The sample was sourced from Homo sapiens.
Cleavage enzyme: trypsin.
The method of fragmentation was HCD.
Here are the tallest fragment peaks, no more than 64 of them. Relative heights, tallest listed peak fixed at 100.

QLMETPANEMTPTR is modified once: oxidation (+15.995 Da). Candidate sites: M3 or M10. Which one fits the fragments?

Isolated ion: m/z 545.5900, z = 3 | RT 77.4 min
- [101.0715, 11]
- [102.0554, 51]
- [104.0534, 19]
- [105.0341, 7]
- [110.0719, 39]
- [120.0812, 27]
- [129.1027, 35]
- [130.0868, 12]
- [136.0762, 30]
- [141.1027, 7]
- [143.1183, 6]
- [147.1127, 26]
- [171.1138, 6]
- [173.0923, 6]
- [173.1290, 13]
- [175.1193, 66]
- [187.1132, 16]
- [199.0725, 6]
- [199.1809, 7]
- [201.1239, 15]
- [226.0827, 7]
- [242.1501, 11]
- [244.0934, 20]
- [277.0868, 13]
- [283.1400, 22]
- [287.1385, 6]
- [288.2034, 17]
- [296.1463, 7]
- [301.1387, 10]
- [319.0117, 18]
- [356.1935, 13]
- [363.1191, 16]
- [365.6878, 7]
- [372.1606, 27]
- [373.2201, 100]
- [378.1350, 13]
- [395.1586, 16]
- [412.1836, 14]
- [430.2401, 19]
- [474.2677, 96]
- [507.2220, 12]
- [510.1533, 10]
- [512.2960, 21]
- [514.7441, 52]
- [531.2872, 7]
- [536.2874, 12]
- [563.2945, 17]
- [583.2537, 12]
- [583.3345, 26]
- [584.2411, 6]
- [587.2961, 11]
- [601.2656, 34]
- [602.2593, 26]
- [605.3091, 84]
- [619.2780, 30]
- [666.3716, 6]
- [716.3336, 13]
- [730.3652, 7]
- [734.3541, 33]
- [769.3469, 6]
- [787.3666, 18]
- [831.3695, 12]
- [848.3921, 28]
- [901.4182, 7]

M3 fits y5 at 605.3091, b5 at 619.2780 and y6 at 734.3541; the alternative, M10, fails to. Site: M3. Peptide: QLM(ox)ETPANEMTPTR.

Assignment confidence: almost certain
Interpreted peaks: 101.0715 = a1; 102.0554 = immonium E; 104.0534 = immonium M; 175.1193 = y1; 187.1132 = y3(2+); 226.0827 = internal-NE-H2O; 242.1501 = b2; 244.0934 = internal-NE; 277.0868 = internal-M(ox)E; 283.1400 = internal-PAN; 356.1935 = y3-NH3; 372.1606 = b3-NH3; 373.2201 = y3; 378.1350 = internal-M(ox)ET; 412.1836 = internal-PANE; 474.2677 = y4; 587.2961 = y5-H2O; 601.2656 = b5-H2O; 605.3091 = y5; 619.2780 = b5; 716.3336 = b6; 734.3541 = y6; 787.3666 = b7; 831.3695 = y7-NH3; 848.3921 = y7; 901.4182 = b8